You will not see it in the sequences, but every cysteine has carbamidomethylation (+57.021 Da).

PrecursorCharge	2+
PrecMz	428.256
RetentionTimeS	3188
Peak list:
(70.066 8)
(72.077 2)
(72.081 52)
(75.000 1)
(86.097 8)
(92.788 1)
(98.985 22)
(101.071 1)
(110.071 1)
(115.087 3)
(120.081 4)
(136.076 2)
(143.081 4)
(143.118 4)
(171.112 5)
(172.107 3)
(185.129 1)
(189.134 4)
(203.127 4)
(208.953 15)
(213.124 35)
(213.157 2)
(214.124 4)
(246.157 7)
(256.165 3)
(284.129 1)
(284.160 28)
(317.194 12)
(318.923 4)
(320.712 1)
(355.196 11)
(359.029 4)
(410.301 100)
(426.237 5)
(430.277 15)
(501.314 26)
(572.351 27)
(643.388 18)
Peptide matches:
#1 [Acetyl]-AVAAAVAAR[Methyl] 40%
#2 [Acetyl]-AAVAAVAAR[Methyl] 35%
#3 something unlisted 25%
These differ by one swap of neighbours.
Measured neutral mass: 854.497 Da
Fragment assignments for the first candidate: 72.08 immonium V | 115.09 internal AA-CO | 143.08 internal AA | 143.12 internal VA-CO | 171.11 internal VA | 172.11 y1-NH3 | 185.13 a2 | 189.13 y1 | 213.12 b2 | 256.17 a3 | 284.16 b3 | 355.20 b4 | 426.24 b5 | 430.28 y4 | 501.31 y5 | 572.35 y6 | 643.39 y7

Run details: Origin (species): Homo sapiens. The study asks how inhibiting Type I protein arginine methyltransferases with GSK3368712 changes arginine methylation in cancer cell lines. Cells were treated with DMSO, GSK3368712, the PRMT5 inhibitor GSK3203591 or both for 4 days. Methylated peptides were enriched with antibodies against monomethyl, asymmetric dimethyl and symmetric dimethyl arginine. Digestion was done with trypsin. Acquired with HCD fragmentation.